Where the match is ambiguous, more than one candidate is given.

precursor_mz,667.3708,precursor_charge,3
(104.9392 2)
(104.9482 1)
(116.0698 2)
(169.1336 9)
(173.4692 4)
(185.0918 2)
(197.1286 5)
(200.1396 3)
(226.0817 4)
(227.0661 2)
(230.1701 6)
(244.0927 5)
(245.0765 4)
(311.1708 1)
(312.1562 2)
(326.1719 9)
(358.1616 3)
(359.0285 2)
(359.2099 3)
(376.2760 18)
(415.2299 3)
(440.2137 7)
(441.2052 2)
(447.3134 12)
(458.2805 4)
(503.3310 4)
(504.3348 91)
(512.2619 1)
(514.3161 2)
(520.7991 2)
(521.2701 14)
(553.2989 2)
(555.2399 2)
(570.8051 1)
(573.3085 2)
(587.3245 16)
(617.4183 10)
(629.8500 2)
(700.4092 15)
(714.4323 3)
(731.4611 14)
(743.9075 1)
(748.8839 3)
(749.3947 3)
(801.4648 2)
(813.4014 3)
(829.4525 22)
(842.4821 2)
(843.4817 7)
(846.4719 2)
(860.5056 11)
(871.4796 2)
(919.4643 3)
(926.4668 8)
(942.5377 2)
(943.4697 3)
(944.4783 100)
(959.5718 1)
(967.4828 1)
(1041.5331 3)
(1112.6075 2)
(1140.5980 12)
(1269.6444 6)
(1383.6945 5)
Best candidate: (+229.16)-EVELEDPVENIGAK(+229.16)
Assignment confidence: 99%
Elemental formula: C82[13C]8H148N18[15N]2O30; Taxon: Chlamydomonas reinhardtii; Measured neutral mass: 1999.091 Da; Residues whose order the peaks leave open: none
Labelled peaks:
(104.9392 2) = ?
(104.9482 1) = ?
(116.0698 2) = ?
(169.1336 9) = int(PV-CO)
(173.4692 4) = ?
(185.0918 2) = ?
(197.1286 5) = int(PV)
(200.1396 3) = ?
(226.0817 4) = int(EN-H2O)
(227.0661 2) = int(ED-H2O)
(230.1701 6) = cleaved tag
(244.0927 5) = int(EN)
(245.0765 4) = int(ED)
(311.1708 1) = ?
(312.1562 2) = int(DPV)
(326.1719 9) = int(PVE)
(358.1616 3) = int(LED)
(359.0285 2) = ?
(359.2099 3) = b1
(376.2760 18) = y1
(415.2299 3) = ?
(440.2137 7) = int(PVEN)
(441.2052 2) = ?
(447.3134 12) = y2
(458.2805 4) = b2
(503.3310 4) = ?
(504.3348 91) = y3
(512.2619 1) = ?
(514.3161 2) = ?
(520.7991 2) = ?
(521.2701 14) = ?
(553.2989 2) = int(PVENI)
(555.2399 2) = ?
(570.8051 1) = ?
(573.3085 2) = ?
(587.3245 16) = b3
(617.4183 10) = y4
(629.8500 2) = ?
(700.4092 15) = b4
(714.4323 3) = y5-NH3
(731.4611 14) = y5
(743.9075 1) = ?
(748.8839 3) = ?
(749.3947 3) = ?
(801.4648 2) = ?
(813.4014 3) = ?
(829.4525 22) = b5
(842.4821 2) = ?
(843.4817 7) = y6-NH3
(846.4719 2) = ?
(860.5056 11) = y6
(871.4796 2) = ?
(919.4643 3) = ?
(926.4668 8) = b6-H2O
(942.5377 2) = y7-NH3
(943.4697 3) = ?
(944.4783 100) = b6
(959.5718 1) = y7
(967.4828 1) = ?
(1041.5331 3) = b7
(1112.6075 2) = a8
(1140.5980 12) = b8
(1269.6444 6) = b9
(1383.6945 5) = b10

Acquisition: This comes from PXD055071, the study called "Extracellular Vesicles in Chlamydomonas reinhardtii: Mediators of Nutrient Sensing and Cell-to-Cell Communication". Sample species: Chlamydomonas reinhardtii. The sample: material: extracellular vesicles from culture medium. Protein digestion was performed with trypsin. Spectra from Orbitrap Fusion, fragmentation method HCD.